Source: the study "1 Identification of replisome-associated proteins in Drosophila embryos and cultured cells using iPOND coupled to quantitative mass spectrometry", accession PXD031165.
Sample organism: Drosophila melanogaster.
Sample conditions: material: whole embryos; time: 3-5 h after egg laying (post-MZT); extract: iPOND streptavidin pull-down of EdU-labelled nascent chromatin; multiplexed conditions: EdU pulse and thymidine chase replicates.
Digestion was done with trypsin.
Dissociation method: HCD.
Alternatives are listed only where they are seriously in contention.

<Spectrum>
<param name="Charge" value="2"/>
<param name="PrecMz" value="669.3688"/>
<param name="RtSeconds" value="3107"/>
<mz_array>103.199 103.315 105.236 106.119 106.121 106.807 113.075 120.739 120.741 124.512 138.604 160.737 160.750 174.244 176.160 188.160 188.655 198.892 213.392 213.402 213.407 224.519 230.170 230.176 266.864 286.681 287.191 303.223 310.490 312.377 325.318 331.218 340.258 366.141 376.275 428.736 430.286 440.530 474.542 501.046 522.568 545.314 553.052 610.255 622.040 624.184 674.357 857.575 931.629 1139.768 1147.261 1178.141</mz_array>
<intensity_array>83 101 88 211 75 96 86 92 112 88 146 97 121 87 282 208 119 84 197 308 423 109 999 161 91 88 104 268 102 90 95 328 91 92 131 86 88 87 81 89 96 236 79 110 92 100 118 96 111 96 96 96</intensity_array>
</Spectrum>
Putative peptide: (tmt)-TVDENSSK(tmt)
Confidence: high, 95%
Modifications: a TMT 6/10/11-plex tag on the N-terminus and a TMT 6/10/11-plex tag on K8 | Calculated monoisotopic mass: 1336.7240 Da | Precursor error: -0.7 ppm | Order not fixed by the main ion series: N5-S7
Marked peaks: 230.17: tag ion, 303.22: a_1+, 331.22: b_1+, 376.28: y_1+, 430.29: b_2+, 545.31: b_3+, 674.36: b_4+